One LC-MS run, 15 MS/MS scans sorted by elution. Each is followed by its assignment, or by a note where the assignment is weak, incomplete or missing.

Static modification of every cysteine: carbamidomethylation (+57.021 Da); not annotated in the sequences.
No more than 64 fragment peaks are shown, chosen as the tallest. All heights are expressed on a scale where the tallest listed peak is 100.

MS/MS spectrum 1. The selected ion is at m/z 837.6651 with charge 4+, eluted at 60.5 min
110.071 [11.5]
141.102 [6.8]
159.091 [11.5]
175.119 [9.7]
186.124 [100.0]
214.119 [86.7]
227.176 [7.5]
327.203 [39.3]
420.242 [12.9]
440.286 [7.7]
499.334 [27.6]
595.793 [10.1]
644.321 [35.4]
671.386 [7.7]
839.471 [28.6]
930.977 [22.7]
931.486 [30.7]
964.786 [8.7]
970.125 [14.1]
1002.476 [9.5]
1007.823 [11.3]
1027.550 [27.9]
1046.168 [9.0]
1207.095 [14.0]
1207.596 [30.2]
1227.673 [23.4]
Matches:
  NVIIWGN[Deamidated]HSSSQYPDVNHATVSTPAGDKPVR (0.55)
  NVIIWGNHSSSQYPDVN[Deamidated]HATVSTPAGDKPVR (0.15)
  NVIIWGNHSSSQYPDVNHATVSTPAGDKPVR as its M+1 isotope (0.05)
Explained peaks (top candidate): 186.124 = y3^2+, 214.119 = b2, 327.203 = b3, 931.486 = y18^2+ isotope, 1207.596 = y23^2+ isotope, 839.471 = y8, 1027.550 = y10, 499.334 = y4, 1227.673 = y12, 930.977 = y18^2+, 970.125 = y27^3+, 1207.095 = y23^2+, 420.242 = y8^2+, 159.091 = imm W, 110.071 = imm H, 1007.823 = y28^3+, 175.119 = y1, 440.286 = b4, 671.386 = y6, 227.176 = int. II

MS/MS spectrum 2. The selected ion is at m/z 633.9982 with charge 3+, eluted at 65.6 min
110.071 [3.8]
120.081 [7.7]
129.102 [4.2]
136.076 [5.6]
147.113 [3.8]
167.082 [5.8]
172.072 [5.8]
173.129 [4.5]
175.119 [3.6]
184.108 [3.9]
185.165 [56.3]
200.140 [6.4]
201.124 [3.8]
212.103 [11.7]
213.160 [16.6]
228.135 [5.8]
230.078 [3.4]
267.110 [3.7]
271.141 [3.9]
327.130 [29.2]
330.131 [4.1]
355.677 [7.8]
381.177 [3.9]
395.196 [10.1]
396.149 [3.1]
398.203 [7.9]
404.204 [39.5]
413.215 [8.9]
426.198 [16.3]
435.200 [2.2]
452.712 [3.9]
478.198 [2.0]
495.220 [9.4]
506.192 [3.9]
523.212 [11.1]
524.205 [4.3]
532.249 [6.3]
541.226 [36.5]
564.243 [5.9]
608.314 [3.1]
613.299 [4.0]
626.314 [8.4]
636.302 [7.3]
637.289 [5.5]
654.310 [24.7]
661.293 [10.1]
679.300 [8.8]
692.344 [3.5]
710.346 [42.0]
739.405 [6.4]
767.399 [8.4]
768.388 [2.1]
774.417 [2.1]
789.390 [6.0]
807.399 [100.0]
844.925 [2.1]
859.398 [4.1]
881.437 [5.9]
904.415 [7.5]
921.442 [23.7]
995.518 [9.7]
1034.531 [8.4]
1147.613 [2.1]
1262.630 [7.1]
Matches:
  VLPNDVDLLNPPAEHEK (0.99)
Precursor mass error: -0.5 ppm
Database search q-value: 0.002
Source protein: 40S ribosomal protein S27 (A0A3Q7ES43)
Taxon: Solanum lycopersicum
Termini: one end was not made by the enzyme
Stretches of unproven order: V1-L2, P3-V6, A13-E14, H15-E16
Explained peaks: 807.399 = y7, 185.165 = a2, 710.346 = y6, 404.204 = y7^2+, 541.226 = int. PNDVD, 327.130 = int. PND, 654.310 = int. PNDVDL, 921.442 = y8, 213.160 = b2, 426.198 = int. PNDV, 212.103 = int. PN, 661.293 = int. PPAEHE, 413.215 = y3, 1034.531 = y9, 355.677 = y6^2+, 904.415 = y8-NH3, 1262.630 = y11, 200.140 = int. LN-CO, 532.249 = int. PPAEH, 789.390 = y7-H2O, 564.243 = int. PAEHE, 228.135 = int. LN, 129.102 = y1-H2O, 330.131 = int. DVD, 613.299 = y5, 184.108 = int. PN-CO, 452.712 = y8-NH3^2+, 110.071 = imm H, 147.113 = y1, 267.110 = int. EH, 230.078 = int. ND, 396.149 = int. EHE, 435.200 = int. PAEH, 1147.613 = y10

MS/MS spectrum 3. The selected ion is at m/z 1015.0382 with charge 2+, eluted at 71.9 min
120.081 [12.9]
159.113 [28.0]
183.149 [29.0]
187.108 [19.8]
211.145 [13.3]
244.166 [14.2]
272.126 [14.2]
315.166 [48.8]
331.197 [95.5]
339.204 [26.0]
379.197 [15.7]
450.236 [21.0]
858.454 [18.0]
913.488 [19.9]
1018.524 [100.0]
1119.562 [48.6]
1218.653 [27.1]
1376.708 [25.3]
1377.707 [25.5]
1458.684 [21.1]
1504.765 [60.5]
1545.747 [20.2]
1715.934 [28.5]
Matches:
  SVQPIGASAVTPFDNTLPSK (0.90)
Precursor mass error: +4.5 ppm
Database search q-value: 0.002
Source protein: phosphoserine phosphatase (LOC101264434, A0A3Q7H0S8)
Taxon: Solanum lycopersicum
Termini: one end was not made by the enzyme
Stretches of unproven order: S1-V2, P4-I5, G6-A7, S8-A9, P12-L17, P18-K20
Explained peaks: 1018.524 = y9, 331.197 = y3, 1504.765 = y15, 315.166 = b3, 1119.562 = y10, 183.149 = int. PI-CO, 159.113 = a2, 1218.653 = y11, 339.204 = int. QPI, 1377.707 = y13 isotope, 1376.708 = y13, 187.108 = b2, 211.145 = int. PI, 120.081 = imm F

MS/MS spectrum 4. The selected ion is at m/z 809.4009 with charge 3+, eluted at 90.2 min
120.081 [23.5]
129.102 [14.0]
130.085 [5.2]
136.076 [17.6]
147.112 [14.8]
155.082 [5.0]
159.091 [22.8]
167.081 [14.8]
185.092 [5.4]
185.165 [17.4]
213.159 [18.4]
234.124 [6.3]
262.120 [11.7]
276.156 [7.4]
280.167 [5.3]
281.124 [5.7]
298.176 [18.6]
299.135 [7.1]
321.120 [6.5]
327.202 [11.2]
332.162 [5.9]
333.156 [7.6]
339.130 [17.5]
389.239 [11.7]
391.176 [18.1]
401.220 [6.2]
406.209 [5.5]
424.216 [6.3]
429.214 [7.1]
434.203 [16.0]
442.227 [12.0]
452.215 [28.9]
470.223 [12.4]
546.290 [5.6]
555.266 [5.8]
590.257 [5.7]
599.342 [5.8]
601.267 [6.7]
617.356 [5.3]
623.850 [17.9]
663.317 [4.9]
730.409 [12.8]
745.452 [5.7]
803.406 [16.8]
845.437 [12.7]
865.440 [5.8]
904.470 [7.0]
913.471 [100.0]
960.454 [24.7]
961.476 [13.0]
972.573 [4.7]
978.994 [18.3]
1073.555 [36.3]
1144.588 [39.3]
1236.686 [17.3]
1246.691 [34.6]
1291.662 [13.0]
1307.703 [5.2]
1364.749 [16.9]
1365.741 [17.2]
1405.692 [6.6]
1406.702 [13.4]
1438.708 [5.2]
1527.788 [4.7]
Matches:
  N[Deamidated]GPSLMPGGSYGAYTNIKDILEK (0.95)
Precursor mass error: -1.1 ppm
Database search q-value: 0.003
Source protein: 6-phosphogluconate dehydrogenase, decarboxylating (LOC101263001, A0A3Q7JBP6)
Taxon: Solanum lycopersicum
Stretches of unproven order: N1-L5, P7-S10, Y14-T15, N16-I17, D19-I20
Explained peaks: 913.471 = y17^2+, 452.215 = b5-H2O, 298.176 = int. PSL, 978.994 = y18^2+, 136.076 = imm Y, 339.130 = b4-H2O, 1236.686 = y10, 1365.741 = y12 isotope, 1364.749 = y12, 803.406 = precursor-H2O^3+, 147.112 = y1, 129.102 = y1-H2O, 470.223 = b5, 442.227 = a5, 389.239 = y3, 276.156 = y2, 429.214 = int. PSLM, 299.135 = int. PGGS, 904.470 = y17-H2O^2+, 601.267 = b6, 332.162 = int. SLM, 599.342 = y5-H2O, 745.452 = y6, 280.167 = int. PSL-H2O, 617.356 = y5, 1307.703 = y11, 130.085 = y1-NH3, 1527.788 = y13, 972.573 = y8

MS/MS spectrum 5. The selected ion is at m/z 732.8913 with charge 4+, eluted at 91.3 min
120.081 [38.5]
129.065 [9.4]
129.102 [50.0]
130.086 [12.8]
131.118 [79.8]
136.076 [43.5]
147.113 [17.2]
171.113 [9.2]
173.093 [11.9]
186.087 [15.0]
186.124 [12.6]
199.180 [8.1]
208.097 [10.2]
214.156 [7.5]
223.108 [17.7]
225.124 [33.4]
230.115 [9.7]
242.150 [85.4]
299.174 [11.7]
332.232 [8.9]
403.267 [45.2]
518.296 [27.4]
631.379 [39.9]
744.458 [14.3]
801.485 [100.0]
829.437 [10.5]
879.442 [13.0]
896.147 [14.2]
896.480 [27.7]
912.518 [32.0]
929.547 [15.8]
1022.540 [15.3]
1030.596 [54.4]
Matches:
  LQGQGTYEHLDKITAELTQGILDAGKK as its M+1 isotope (0.85)
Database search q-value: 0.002
Stretches of unproven order: L1-Q2, Q4-L17, G25-K26
Explained peaks: 801.485 = y8, 242.150 = b2, 1030.596 = y10, 129.102 = y1-H2O, 403.267 = y4, 136.076 = imm Y, 631.379 = y6, 225.124 = b2-NH3, 912.518 = y9-NH3, 896.480 = y25^3+ isotope, 518.296 = y5, 147.113 = y1, 929.547 = y9, 186.087 = int. QG, 744.458 = y7, 896.147 = y25^3+, 130.086 = y1-NH3, 186.124 = int. GK, 173.093 = int. TA, 299.174 = b3, 230.115 = int. TQ, 129.065 = int. AG, 171.113 = int. GI, 332.232 = y3, 214.156 = a2

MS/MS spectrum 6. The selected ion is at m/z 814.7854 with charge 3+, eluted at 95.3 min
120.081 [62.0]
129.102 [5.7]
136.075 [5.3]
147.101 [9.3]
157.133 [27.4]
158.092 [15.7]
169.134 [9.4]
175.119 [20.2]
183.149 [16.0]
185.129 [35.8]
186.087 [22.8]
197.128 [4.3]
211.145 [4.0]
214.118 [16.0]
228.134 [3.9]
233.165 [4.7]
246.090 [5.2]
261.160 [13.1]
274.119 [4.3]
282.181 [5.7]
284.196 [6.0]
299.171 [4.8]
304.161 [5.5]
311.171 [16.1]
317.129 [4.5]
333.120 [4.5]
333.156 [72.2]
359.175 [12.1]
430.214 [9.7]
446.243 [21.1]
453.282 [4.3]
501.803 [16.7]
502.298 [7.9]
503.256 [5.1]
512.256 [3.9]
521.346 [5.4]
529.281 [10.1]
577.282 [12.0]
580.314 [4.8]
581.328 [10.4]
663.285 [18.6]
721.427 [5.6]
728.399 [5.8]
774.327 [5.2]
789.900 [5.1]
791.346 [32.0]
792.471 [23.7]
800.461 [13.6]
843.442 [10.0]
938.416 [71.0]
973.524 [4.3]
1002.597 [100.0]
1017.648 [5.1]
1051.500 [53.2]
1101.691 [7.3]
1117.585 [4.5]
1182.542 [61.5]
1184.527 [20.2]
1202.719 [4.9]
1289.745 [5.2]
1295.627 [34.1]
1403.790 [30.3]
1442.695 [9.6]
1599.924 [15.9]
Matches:
  ALVNMISNPVNSTVPIAAEVFKK (0.99)
Precursor mass error: -0.3 ppm
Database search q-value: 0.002
Termini: one end was not made by the enzyme
Stretches of unproven order: A1-L2, N4-M5, I6-N8, P9-V10, T13-V14, A18-E19, V20-K23
Explained peaks: 1002.597 = y9, 120.081 = imm F, 185.129 = b2, 1403.790 = y13, 157.133 = a2, 792.471 = y7, 501.803 = y9^2+, 311.171 = int. NPV, 1599.924 = y15, 800.461 = y15^2+, 359.175 = int. NMI, 581.328 = int. PIAAEV, 529.281 = b5, 843.442 = b8, 284.196 = b3, 129.102 = y1-H2O, 282.181 = int. PIA, 721.427 = y6, 521.346 = y4, 1289.745 = y12, 1202.719 = y11, 453.282 = y8^2+, 512.256 = b5-NH3

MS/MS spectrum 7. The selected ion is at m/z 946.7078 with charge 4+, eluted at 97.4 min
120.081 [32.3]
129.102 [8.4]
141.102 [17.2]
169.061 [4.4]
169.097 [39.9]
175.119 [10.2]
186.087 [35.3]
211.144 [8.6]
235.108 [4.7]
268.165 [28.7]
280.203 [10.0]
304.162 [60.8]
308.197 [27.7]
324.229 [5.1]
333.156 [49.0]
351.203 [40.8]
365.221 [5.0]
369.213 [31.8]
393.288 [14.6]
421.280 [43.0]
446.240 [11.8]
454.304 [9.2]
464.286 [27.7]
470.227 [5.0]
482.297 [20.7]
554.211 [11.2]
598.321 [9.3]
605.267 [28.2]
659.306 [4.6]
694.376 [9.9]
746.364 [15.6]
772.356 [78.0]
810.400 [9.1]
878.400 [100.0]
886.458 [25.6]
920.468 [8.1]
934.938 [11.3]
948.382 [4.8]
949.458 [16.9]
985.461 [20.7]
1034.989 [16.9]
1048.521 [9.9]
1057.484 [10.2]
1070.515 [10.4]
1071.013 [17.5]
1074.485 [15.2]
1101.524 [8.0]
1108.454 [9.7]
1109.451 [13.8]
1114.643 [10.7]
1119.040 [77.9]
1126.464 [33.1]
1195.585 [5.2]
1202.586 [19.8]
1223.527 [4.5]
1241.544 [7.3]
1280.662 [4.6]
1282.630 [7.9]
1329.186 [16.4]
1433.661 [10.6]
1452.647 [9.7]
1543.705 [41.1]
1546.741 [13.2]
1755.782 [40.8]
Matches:
  ANFLSSDDFEPPLIPAVTIPDPEDKKPEDWDER as its M+1 isotope (0.99)
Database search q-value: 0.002
Stretches of unproven order: A1-N2, S5-E10, P12-L13, P20-D21, P22-E23, K26-D29, W30-D31
Explained peaks: 878.400 = y14^2+, 772.356 = y12^2+, 1119.040 = y19^2+, 304.162 = y2, 333.156 = b3, 421.280 = int. PPLI, 1543.705 = y12, 1755.782 = y14, 169.097 = int. PA, 186.087 = b2, 1126.464 = b10, 120.081 = imm F, 369.213 = int. PAVT, 268.165 = int. PAV, 605.267 = y4, 308.197 = int. PPL, 886.458 = y23^3+, 985.461 = y16^2+, 482.297 = int. PAVTI, 1202.586 = y9, 1071.013 = y18^2+ isotope, 141.102 = int. PA-CO, 1034.989 = y17^2+, 1329.186 = y23^2+, 746.364 = y19^3+, 1074.485 = y8, 1109.451 = b10-NH3, 1546.741 = b14, 446.240 = b4, 934.938 = y15^2+, 554.211 = int. PDPED, 1433.661 = b13, 1070.515 = y18^2+, 175.119 = y1, 1108.454 = b10-H2O, 598.321 = int. PEDKK, 211.144 = int. PL, 324.229 = int. PLI, 470.227 = int. PEDK, 1280.662 = y22^2+, 659.306 = y10^2+, 1223.527 = b11, 169.061 = b2-NH3

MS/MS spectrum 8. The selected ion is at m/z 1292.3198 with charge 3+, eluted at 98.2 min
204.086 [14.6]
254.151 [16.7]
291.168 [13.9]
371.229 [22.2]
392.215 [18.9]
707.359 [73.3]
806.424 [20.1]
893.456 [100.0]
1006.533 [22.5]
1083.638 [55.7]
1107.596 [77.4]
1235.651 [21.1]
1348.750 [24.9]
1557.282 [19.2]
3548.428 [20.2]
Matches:
  ISAVISVGDKLPNSTLSYFDSSDELQTLSVSDLTSGK as its M+1 isotope (0.75)
  ISAVISVGDKLPN[Deamidated]STLSYFDSSDELQTLSVSDLTSGK (0.15)
Source protein: Glutaredoxin-dependent peroxiredoxin (LOC104644379, A0A3Q7ILP6)
Taxon: Solanum lycopersicum
Explained peaks (top candidate): 893.456 = y9, 1107.596 = y11, 707.359 = y7, 1083.638 = b11, 1348.750 = y13, 1006.533 = y10, 371.229 = b4, 1235.651 = y12, 806.424 = y8, 392.215 = y4, 254.151 = b3-H2O, 291.168 = y3

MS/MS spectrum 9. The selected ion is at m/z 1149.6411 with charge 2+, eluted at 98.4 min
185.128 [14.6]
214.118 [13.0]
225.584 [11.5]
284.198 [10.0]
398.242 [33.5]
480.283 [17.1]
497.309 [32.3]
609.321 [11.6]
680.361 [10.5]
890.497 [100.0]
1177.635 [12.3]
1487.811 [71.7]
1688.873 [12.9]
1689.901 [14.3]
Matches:
  ALVNVISNPVNSTVPIASEVFK (0.90)
Precursor mass error: +2.0 ppm
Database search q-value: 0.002
Source protein: malate dehydrogenase (A0A3Q7J519)
Taxon: Solanum lycopersicum
Termini: one end was not made by the enzyme
Stretches of unproven order: A1-L2, S7-N8, P9-N11, S12-V14, P15-I16, S18-K22
Explained peaks: 890.497 = y8, 1487.811 = y14, 398.242 = b4, 497.309 = b5, 480.283 = b5-NH3, 185.128 = b2, 214.118 = int. VN, 1688.873 = y16, 1177.635 = y11, 609.321 = y5, 680.361 = y6, 284.198 = b3

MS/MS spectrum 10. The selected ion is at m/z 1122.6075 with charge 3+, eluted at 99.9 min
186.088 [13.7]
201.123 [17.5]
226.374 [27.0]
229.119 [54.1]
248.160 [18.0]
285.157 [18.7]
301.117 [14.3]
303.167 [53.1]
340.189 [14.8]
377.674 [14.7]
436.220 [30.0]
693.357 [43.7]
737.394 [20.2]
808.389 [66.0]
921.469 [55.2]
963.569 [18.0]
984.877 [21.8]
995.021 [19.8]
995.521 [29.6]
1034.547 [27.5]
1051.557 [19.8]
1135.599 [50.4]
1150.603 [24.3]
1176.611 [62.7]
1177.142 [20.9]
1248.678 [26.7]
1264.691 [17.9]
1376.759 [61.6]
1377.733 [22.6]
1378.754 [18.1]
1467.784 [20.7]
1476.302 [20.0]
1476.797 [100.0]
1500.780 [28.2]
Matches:
  LDGQPELFIHIIPDKANNTLTIIDSGIGMTK as its M+1 isotope (0.90)
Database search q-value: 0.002
Source protein: Heat shock cognate protein 80 (HSC80, P36181)
Taxon: Solanum lycopersicum
Stretches of unproven order: L1-D2, G3-Q4, P5-I9, P13-T19, S25-I27, G28-M29, T30-K31
Explained peaks: 1476.797 = y27^2+ isotope, 808.389 = y8, 1176.611 = y22^2+, 1376.759 = b12, 921.469 = y9, 229.119 = b2, 1135.599 = y11, 693.357 = y7, 436.220 = y4, 995.521 = b9-H2O, 1034.547 = y10, 1248.678 = y12, 1150.603 = b10, 1467.784 = y27-NH3^2+, 737.394 = int. PELFIH, 1476.302 = y27^2+, 995.021 = y19^2+, 1051.557 = y20^2+, 248.160 = y2, 201.123 = a2, 340.189 = int. PEL, 186.088 = int. GQ

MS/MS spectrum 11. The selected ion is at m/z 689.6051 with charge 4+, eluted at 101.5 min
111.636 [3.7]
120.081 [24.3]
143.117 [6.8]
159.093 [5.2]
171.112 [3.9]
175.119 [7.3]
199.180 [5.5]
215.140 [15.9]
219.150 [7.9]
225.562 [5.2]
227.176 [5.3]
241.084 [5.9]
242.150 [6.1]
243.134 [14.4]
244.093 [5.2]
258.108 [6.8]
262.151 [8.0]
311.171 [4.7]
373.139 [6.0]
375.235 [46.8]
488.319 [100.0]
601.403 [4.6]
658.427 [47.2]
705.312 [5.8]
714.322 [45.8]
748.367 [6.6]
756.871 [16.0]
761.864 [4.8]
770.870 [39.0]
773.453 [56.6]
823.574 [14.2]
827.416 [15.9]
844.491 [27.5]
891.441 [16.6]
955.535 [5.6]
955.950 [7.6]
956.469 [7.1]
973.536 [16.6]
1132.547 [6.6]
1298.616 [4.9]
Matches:
  IENEEGLKHFDDILQEADGIILSR as its M+1 isotope (0.99)
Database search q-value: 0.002
Source protein: Pyruvate kinase (LOC101248036, A0A3Q7IT40)
Taxon: Solanum lycopersicum
Stretches of unproven order: I1-E2, N3-D12
Explained peaks: 488.319 = y4, 773.453 = y7, 658.427 = y6, 375.235 = y3, 714.322 = b12^2+, 770.870 = b13^2+, 844.491 = y8, 120.081 = imm F, 891.441 = b15^2+, 973.536 = y9, 215.140 = a2, 827.416 = b14^2+, 243.134 = b2, 262.151 = y2, 175.119 = y1, 143.117 = int. GL-CO, 258.108 = int. QE, 242.150 = int. LQ, 373.139 = int. ENE, 199.180 = int. IL-CO, 227.176 = int. IL, 244.093 = int. EN, 761.864 = b13-H2O^2+, 601.403 = y5, 171.112 = int. GL

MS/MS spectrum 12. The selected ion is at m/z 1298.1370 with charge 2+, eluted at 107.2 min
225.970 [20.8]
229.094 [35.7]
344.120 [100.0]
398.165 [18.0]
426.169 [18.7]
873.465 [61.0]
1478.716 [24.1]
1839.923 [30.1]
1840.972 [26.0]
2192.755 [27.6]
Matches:
  NNDVQLADFVESEFLGEQVEAIK as its M+1 isotope (0.60)
Explained peaks: 344.120 = b3, 873.465 = y8, 229.094 = b2, 1839.923 = y16, 1478.716 = y13, 426.169 = b4-NH3

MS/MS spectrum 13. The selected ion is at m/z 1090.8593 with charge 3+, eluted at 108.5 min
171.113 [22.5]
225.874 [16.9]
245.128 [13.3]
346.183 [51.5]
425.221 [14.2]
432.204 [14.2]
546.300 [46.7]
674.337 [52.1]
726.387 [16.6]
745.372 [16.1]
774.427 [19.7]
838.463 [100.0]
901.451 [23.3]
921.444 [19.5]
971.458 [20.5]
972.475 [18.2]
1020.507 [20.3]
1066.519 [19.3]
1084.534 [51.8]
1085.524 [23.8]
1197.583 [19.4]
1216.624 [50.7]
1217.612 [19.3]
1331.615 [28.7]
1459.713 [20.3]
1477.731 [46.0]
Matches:
  VALQSDDIELVAVNDPFITTEYM[Oxidation]TYMFK as its M+1 isotope (0.55)
Explained peaks: 1084.534 = b10, 171.113 = b2, 971.458 = b9, 425.221 = y3

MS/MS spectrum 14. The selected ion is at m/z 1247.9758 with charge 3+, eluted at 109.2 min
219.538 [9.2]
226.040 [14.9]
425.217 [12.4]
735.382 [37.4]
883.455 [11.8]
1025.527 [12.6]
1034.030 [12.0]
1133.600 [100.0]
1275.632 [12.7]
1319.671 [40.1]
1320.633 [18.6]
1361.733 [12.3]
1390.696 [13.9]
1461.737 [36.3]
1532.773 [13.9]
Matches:
  KQPTALDLADSNLATATAAAAAAAAAAADPISTPNVSYR as its M+1 isotope (0.60)
Explained peaks: 1133.600 = y10, 1319.671 = y12, 735.382 = y6, 1461.737 = y14, 1390.696 = y13, 1532.773 = y15, 1025.527 = b22-NH3^2+, 425.217 = y3, 883.455 = b18-NH3^2+

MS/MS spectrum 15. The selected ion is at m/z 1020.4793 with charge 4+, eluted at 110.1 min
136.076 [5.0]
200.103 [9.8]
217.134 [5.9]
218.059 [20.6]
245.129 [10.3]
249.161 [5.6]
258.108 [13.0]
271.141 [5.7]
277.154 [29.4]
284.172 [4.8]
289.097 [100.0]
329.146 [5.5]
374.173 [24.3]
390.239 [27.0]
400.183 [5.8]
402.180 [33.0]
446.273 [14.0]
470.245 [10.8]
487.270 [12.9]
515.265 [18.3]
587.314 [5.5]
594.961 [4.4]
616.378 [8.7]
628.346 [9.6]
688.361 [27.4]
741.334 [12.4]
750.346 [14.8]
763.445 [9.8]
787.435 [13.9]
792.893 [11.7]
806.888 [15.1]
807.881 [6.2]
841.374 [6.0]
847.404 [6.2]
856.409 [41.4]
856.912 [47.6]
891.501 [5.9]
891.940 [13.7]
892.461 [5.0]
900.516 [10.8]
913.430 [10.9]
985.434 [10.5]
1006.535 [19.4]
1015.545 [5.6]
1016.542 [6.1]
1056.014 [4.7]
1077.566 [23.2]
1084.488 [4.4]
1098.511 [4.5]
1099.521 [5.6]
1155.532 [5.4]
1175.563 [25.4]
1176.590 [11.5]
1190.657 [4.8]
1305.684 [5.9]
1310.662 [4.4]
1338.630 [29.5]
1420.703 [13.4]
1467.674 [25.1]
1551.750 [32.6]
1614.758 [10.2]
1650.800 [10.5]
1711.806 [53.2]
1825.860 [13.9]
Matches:
  CGALLLCDMAHISGLVAAQEAAN[Deamidated]PFEYCDLVTTTTHK (0.45)
  CGALLLCDMAHISGLVAAQEAANPFEYCDLVTTTTHK as its M+1 isotope (0.30)
  CGALLLCDMAHISGLVAAQ[Deamidated]EAANPFEYCDLVTTTTHK (0.15)
Explained peaks (top candidate): 289.097 = b3, 856.912 = b16^2+ isotope, 856.409 = b16^2+, 402.180 = b4, 1338.630 = y11, 688.361 = y6, 1175.563 = y10, 1467.674 = y12, 374.173 = int. PFE, 218.059 = b2, 515.265 = b5, 806.888 = b15^2+, 750.346 = b14^2+, 787.435 = y7, 891.940 = b17^2+, 258.108 = int. QE, 487.270 = a5, 741.334 = b14-H2O^2+, 900.516 = y8, 245.129 = int. PF, 1614.758 = y13, 200.103 = int. AQ, 628.346 = b6, 807.881 = y13^2+, 847.404 = b16-H2O^2+, 1016.542 = y9 isotope, 217.134 = int. PF-CO, 400.183 = int. AAQE, 271.141 = int. AAQ, 1015.545 = y9, 587.314 = y5, 329.146 = int. AQE, 136.076 = imm Y, 284.172 = y2, 1056.014 = b20^2+

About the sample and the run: Organism of origin: Solanum lycopersicum. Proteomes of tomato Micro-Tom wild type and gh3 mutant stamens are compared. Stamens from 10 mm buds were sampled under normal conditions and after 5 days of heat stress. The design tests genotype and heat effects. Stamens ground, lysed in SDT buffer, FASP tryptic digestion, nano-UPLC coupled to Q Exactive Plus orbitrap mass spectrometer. Proteolytic enzyme: trypsin.